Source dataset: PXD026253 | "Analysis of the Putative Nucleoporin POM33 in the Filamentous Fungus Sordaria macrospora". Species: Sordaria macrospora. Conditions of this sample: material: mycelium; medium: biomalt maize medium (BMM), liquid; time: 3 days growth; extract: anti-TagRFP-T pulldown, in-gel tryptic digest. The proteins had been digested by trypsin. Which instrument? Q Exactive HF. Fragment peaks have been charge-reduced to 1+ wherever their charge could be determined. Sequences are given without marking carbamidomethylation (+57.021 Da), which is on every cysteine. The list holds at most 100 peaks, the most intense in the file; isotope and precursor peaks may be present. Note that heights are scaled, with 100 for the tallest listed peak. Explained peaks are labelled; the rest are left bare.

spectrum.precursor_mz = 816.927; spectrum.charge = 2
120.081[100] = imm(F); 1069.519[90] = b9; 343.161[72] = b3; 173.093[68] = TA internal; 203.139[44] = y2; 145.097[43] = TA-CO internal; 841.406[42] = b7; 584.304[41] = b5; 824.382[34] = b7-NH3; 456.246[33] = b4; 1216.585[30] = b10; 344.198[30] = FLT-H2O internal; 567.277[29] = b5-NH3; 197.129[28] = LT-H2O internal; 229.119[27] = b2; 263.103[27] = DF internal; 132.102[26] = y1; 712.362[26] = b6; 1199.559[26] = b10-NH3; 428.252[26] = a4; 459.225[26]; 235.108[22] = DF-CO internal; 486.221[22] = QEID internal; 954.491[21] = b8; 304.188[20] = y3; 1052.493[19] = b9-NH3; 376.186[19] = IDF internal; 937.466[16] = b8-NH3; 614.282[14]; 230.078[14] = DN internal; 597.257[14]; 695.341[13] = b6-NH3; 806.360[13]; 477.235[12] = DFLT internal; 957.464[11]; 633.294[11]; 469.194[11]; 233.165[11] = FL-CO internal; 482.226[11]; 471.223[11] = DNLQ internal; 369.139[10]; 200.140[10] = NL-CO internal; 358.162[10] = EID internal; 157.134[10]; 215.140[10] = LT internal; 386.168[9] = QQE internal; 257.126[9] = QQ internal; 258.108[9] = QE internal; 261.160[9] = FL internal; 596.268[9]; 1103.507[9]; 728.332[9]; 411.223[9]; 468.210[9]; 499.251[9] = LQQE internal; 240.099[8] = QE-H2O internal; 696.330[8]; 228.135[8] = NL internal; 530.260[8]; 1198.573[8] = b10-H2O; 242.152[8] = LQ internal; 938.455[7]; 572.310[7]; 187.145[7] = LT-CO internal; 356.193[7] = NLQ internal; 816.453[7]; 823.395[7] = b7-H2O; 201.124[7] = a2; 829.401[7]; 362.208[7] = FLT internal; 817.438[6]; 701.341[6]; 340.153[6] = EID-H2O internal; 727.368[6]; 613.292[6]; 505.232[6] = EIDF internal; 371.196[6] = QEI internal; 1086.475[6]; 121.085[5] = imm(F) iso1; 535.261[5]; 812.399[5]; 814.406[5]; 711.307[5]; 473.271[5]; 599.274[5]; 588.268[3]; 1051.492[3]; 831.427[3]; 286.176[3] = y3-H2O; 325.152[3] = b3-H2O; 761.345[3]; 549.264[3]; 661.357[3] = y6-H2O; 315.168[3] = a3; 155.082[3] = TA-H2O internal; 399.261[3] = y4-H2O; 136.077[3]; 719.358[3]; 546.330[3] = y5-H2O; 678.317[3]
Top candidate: LDNLQQEIDFLTAL 99%
Calculated mass: 1631.8407 Da; Matched intensity: 80%; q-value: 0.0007; Protein: Keratin, type II cytoskeletal 1 (KRT1, P04264); Measured neutral mass: 1631.839 Da; Stretches of unproven order: L1-D2